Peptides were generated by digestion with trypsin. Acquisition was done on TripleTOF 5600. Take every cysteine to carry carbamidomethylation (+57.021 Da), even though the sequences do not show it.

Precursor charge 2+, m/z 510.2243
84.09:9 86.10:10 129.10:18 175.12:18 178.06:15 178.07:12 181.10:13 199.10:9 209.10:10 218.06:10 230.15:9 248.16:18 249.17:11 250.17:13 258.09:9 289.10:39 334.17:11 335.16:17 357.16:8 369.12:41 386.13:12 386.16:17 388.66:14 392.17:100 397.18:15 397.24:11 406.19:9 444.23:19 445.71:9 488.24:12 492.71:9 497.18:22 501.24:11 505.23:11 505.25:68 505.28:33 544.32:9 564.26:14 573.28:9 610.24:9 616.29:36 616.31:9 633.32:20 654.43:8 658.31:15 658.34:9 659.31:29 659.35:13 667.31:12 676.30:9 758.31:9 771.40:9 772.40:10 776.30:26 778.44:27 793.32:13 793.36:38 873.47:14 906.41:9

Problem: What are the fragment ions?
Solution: 175.12 [y1 +R], 392.17 [y3 +GC], 505.25 [y4 +L], 633.32 [y5 +Q], 793.36 [y6 +C], 397.18 [y6 2+], 488.24 [y4-NH3], 616.29 [y5-NH3], 776.30 [y6-NH3], 388.66 [y6-NH3 2+], 209.10 [b2-H2O], 369.12 [b3-H2O], 497.18 [b4-H2O], 258.09 [internal PC], 289.10 [internal CQ], 86.10 [immonium L/I]

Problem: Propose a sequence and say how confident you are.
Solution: EPCQLGCR
Chance of being right: 99%
Could also be: nothing close

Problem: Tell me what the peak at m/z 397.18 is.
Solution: m/z 397.18 is due to y6 2+, that is, the last 6 residues (CQLGCR), charge 2+.

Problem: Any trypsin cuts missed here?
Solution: No.

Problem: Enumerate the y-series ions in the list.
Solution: y1, y3, y4, y5 and y6.